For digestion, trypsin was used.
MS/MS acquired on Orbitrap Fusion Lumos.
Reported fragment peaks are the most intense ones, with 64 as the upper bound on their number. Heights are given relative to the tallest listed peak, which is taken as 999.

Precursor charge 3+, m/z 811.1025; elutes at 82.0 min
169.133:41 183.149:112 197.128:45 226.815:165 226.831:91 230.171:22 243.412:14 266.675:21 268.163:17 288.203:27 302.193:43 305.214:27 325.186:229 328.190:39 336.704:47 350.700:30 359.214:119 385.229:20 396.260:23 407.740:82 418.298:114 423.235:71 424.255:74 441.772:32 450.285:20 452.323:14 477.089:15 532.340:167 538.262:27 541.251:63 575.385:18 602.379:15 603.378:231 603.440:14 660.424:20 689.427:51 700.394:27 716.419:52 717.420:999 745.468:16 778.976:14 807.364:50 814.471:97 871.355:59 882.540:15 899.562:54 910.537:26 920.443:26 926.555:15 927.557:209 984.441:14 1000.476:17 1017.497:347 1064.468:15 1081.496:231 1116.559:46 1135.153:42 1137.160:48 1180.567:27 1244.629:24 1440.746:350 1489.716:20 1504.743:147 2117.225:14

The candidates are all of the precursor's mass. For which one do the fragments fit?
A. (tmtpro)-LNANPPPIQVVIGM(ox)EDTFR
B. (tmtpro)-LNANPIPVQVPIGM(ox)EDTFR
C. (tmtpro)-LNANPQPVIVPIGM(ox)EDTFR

B, (tmtpro)-LNANPIPVQVPIGM(ox)EDTFR.

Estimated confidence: 99%
Interpreted peaks: 423.235 y3; 538.262 y4; 871.355 y7; 984.441 y8; 1081.496 y9; 541.251 y9++; 1180.567 y10; 1504.743 y13; 418.298 b1; 532.340 b2; 603.378 b3; 717.420 b4; 814.471 b5; 927.557 b6; 807.364 y7-CH4SO; 920.443 y8-CH4SO; 1017.497 y9-CH4SO; 1064.468 y9-NH3; 1116.559 y10-CH4SO; 1244.629 y11-CH4SO; 1440.746 y13-CH4SO; 700.394 b4-NH3; 910.537 b6-NH3; 575.385 a3; 689.427 a4; 899.562 a6; 169.133 internal-PV-CO; 197.128 internal-PV; 268.163 internal-PIG; 325.186 internal-NPI; 424.255 internal-PVQV; 305.214 intact tag